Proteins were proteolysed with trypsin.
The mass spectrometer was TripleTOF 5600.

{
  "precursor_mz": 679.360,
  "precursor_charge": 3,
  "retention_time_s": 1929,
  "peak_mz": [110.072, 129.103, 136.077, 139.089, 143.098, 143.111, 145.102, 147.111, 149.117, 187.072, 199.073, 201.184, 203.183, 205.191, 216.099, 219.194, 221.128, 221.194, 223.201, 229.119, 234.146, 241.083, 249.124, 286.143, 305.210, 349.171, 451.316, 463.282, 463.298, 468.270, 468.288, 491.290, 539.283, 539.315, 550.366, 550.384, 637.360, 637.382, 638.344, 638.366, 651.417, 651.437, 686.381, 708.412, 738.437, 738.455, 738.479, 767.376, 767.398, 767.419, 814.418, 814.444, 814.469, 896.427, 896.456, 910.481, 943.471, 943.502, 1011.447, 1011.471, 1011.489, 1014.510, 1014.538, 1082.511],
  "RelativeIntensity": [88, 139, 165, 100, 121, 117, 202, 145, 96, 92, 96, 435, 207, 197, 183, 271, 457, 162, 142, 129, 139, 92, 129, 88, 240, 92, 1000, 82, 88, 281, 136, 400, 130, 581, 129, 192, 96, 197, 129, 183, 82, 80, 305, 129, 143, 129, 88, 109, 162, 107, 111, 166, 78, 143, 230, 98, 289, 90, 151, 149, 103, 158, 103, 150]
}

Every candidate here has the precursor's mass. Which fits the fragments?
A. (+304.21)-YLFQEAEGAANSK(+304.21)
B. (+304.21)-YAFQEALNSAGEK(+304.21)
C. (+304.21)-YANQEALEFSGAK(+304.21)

Candidate B, (+304.21)-YAFQEALNSAGEK(+304.21).

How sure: 0.90
Annotated peaks: 451.316 y1 +K(+304.21); 637.382 y3 +GE; 708.412 y4 +A; 468.270 b1 +(+304.21)-Y; 539.315 b2 +A; 686.381 b3 +F; 814.444 b4 +Q; 943.471 b5 +E; 1014.510 b6 +A; 216.099 int SAG; 136.077 Y immonium; 305.210 cleaved tag